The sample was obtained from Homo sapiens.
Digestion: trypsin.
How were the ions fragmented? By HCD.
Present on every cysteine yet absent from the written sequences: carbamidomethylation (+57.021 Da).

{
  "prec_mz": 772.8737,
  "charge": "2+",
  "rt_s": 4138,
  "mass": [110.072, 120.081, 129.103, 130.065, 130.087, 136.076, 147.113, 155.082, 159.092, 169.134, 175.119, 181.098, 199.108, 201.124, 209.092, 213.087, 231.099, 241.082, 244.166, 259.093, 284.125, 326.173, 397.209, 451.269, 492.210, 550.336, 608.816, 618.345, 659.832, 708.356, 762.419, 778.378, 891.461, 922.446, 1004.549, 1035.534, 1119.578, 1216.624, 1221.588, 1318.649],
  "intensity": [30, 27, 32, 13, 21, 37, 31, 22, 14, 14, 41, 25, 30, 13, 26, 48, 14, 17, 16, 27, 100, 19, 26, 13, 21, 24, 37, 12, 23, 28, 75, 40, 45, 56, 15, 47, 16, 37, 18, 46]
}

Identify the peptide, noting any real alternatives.
1. EPPGELCPDVLYR (firm)

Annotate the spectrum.
284.13 = internal PGE | 762.42 = y6 | 922.45 = y7 | 213.09 = internal PD | 1035.53 = y8 | 1318.65 = y11 | 175.12 = y1 | 136.08 = Imm-Y | 199.11 = a2 | 708.36 = y12²⁺ | 397.21 = internal PGEL | 209.09 = b2-H2O | 550.34 = y4 | 659.83 = y11²⁺ | 155.08 = internal PG | 492.21 = b5-H2O | 1221.59 = y10 | 451.27 = y3
Likely co-fragmented peptide: EEAPDILCLQETK, 2+, precursor 773.38. Ions: 147.11 = y1 | 259.09 = b2 | 618.35 = y5 | 778.38 = y6 | 891.46 = y7 | 1004.55 = y8 | 1119.58 = y9 | 1216.62 = y10